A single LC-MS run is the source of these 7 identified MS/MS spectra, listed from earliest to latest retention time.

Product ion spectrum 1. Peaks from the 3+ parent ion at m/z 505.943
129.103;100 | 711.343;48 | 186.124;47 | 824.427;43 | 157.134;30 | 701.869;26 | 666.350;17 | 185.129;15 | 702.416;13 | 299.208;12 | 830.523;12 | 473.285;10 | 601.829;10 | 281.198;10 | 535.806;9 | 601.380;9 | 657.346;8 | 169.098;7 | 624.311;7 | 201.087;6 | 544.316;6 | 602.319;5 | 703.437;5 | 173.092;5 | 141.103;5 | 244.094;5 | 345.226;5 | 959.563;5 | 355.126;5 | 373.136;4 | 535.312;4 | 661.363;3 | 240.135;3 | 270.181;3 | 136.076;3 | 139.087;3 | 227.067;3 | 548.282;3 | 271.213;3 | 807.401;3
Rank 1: LAEDQEKTKQRVA (confidence 99%)
Peak assignments: y3 = 345.226, y4 = 473.285, y5 = 601.380, y7 = 830.523, y8 = 959.563, y9²⁺ = 544.316, y10²⁺ = 601.829, y11²⁺ = 666.350, y12²⁺ = 701.869, b2 = 185.129, y9-H2O²⁺ = 535.312, y9-NH3²⁺ = 535.806, y11-H2O²⁺ = 657.346, a2 = 157.134, int. EDQ-H2O = 355.126, int. EDQ = 373.136

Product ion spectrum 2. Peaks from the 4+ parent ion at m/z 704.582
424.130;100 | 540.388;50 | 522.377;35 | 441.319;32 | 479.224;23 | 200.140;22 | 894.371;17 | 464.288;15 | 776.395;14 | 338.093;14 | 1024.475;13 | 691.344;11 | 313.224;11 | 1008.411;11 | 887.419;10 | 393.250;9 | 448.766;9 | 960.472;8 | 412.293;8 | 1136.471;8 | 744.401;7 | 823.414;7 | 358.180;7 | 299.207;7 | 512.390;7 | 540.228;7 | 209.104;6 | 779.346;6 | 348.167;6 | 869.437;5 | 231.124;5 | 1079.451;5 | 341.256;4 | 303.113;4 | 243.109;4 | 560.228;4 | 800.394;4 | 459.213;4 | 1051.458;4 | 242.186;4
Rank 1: SNRYGSNDNAGQGLGTAKHSNQVRHM(ox) (confidence 99%)
Peak assignments: y2 = 303.113, y3 = 459.213, y6 = 800.394, y7 = 887.419, y8 = 1024.475, y12²⁺ = 691.344, y14²⁺ = 776.395, b3 = 358.180, b7 = 779.346, b8 = 894.371, b9 = 1008.411, b10 = 1079.451, b10²⁺ = 540.228, b11 = 1136.471, y7-CH4SO = 823.414, y8-CH4SO = 960.472, y14-CH4SO²⁺ = 744.401, b11-NH3²⁺ = 560.228, a10 = 1051.458, int. NAG = 243.109

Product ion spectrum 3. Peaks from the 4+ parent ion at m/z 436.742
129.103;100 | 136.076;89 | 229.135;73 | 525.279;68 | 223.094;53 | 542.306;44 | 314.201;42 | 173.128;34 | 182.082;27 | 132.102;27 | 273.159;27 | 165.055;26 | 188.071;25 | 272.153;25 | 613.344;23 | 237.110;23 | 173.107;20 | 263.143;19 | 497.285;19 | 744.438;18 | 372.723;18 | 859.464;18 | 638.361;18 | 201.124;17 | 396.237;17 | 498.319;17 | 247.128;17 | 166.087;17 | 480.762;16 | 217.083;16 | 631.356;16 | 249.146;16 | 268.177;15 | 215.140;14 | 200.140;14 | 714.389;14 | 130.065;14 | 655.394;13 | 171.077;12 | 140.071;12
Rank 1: KRAGELETDAARAKDL (confidence 90%)
Peak assignments: y1 = 132.102, y2 = 247.128, y7 = 744.438, y7²⁺ = 372.723, y8 = 859.464, y9²⁺ = 480.762, b5 = 542.306, b6 = 655.394, b2-NH3 = 268.177, b4-NH3 = 396.237, b5-NH3 = 525.279, b5-NH3²⁺ = 263.143, b6-NH3 = 638.361

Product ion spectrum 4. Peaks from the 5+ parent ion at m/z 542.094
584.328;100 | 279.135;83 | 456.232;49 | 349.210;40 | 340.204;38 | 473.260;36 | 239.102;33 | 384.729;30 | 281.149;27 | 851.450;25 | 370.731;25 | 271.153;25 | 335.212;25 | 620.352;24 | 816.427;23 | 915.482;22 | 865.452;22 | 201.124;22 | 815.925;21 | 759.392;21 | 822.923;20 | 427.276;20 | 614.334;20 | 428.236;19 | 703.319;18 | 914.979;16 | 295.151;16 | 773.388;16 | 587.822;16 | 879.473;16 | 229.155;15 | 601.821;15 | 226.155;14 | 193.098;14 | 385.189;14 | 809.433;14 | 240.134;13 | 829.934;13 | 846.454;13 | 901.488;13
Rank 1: NRNAKIAIIDDSGREREKYPVVY (confidence 90%)
Peak assignments: y2 = 281.149, b2 = 271.153, b3 = 385.189, b3²⁺ = 193.098, b4 = 456.232, b5 = 584.328, b6²⁺ = 349.210, b7²⁺ = 384.729, b21³⁺ = 809.433, y7-H2O = 879.473, b6-H2O²⁺ = 340.204, a4 = 428.236

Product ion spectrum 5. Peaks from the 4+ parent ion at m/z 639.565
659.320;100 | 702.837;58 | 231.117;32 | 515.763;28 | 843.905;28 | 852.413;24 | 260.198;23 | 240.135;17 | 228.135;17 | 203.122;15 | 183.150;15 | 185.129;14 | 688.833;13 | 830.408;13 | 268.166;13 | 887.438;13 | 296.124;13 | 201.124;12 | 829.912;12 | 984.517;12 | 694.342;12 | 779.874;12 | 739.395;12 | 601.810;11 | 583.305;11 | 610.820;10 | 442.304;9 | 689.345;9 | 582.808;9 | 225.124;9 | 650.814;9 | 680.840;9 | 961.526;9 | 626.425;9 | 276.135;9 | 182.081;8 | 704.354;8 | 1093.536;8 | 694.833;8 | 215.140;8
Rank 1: RFVGARNNDTAN(deam)SPGQKQGSFGVF (confidence 90%)
Peak assignments: b9²⁺ = 515.763, b11²⁺ = 601.810, b12²⁺ = 659.320, b13²⁺ = 702.837, b15²⁺ = 779.874, b16²⁺ = 843.905, int. VGA = 228.135

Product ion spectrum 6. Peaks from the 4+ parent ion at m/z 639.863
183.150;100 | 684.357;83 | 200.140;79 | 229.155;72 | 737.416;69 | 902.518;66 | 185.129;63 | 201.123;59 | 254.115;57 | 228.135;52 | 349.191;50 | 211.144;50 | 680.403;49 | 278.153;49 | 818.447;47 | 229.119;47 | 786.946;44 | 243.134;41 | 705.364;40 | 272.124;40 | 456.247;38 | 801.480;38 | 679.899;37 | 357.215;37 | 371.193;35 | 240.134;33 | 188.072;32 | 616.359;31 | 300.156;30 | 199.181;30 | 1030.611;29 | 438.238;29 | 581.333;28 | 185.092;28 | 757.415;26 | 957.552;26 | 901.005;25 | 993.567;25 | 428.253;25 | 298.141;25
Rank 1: AIPSSIALDIVDSLQKTGKVVRGW isolated at M+3 (confidence 90%)
Peak assignments: y5 = 616.359, y7 = 801.480, y8 = 902.518, y9 = 1030.611, y12²⁺ = 679.899, y13²⁺ = 737.416, y14²⁺ = 786.946, y16²⁺ = 901.005, y17²⁺ = 957.552, b2 = 185.129, b5 = 456.247, b5-H2O = 438.238, a5 = 428.253, int. PSS-H2O = 254.115, int. PSS = 272.124, int. ALD = 300.156, y12²⁺ 13C = 680.403

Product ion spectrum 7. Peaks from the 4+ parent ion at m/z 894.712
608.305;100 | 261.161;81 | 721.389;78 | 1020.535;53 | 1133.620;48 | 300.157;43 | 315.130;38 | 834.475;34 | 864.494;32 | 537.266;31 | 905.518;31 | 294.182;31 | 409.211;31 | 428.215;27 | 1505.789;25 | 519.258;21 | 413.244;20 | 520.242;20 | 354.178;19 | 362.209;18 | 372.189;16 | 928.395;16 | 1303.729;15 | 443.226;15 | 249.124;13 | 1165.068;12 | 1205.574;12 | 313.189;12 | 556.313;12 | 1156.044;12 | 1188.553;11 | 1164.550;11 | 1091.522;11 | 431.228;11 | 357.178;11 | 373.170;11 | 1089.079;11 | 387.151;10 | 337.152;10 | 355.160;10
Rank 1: LFTSESVTEGHPDKIADQISDGILDAIIAQDKF isolated at M+2 (confidence 90%)
Peak assignments: y2 = 294.182, y3 = 409.211, y4 = 537.266, y5 = 608.305, y6 = 721.389, y7 = 834.475, y8 = 905.518, y9 = 1020.535, y10 = 1133.620, y12 = 1303.729, y14 = 1505.789, b2 = 261.161, b3 = 362.209, b11 = 1188.553, b22²⁺ = 1164.550, y4-H2O = 519.258, y4-NH3 = 520.242, b4-H2O = 431.228, b22-NH3²⁺ = 1156.044, int. FT = 249.124, int. IAD = 300.157, int. IAQ = 313.189, int. ADQ = 315.130, int. DQI = 357.178, int. QDK = 372.189, int. ISDG = 373.170, int. IADQ = 428.215, int. AQDK = 443.226

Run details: The sample is from Nitrospira moscoviensis. Recorded for this sample: strain: M-1; genome: NZ_CP011801.1; material: cells; medium: NOB mineral salts medium with nitrite; setting: membrane bioreactor, steady state; extract: membrane protein fraction (DDM solubilised). Proteins were cut into peptides with chymotrypsin. Mass spectrometer used: Q Exactive.